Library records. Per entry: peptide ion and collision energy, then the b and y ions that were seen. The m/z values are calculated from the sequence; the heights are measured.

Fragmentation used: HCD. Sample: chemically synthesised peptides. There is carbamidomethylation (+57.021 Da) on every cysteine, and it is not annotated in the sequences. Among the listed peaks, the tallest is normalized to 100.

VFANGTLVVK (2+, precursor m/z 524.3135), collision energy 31
147.113=6% = y1
246.181=8% = y2
247.144=41% = b2
318.181=5% = b3
345.250=7% = y3
458.334=4% = y4
474.779=3% = y9 2+
559.381=3% = y5
616.403=15% = y6
730.446=35% = y7
801.483=100% = y8
948.551=21% = y9

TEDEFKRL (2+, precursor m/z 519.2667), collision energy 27
231.098=35% = b2
288.203=9% = y2
346.124=12% = b3
346.708=3% = y5 2+
404.222=43% = y6 2+
416.298=10% = y3
453.719=11% = b7 2+
468.743=21% = y7 2+
475.167=5% = b4
563.366=20% = y4
622.235=2% = b5
692.409=20% = y5
807.436=100% = y6
906.432=2% = b7
936.479=8% = y7

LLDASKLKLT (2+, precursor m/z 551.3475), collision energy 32
120.066=21% = y1
227.175=50% = b2
233.150=20% = y2
342.202=29% = b3
345.231=3% = y6 2+
361.245=15% = y3
380.750=5% = y7 2+
413.239=4% = b4
435.276=11% = b8 2+
438.263=29% = y8 2+
474.329=9% = y4
491.818=23% = b9 2+
494.806=35% = y9 2+
500.271=3% = b5
602.424=11% = y5
628.366=11% = b6
689.456=16% = y6
741.451=15% = b7
760.493=21% = y7
869.545=24% = b8
875.520=100% = y8
982.630=5% = b9
988.604=19% = y9

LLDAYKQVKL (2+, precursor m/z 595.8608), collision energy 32
132.102=9% = y1
227.175=41% = b2
260.197=46% = y2
342.202=31% = b3
359.265=4% = y3
413.239=9% = b4
425.263=10% = y7 2+
482.777=39% = y8 2+
487.324=7% = y4
530.313=6% = b9 2+
539.319=65% = y9 2+
576.303=6% = b5
615.419=18% = y5
778.482=22% = y6
832.456=22% = b7
849.519=21% = y7
931.525=40% = b8
964.546=100% = y8
1077.630=17% = y9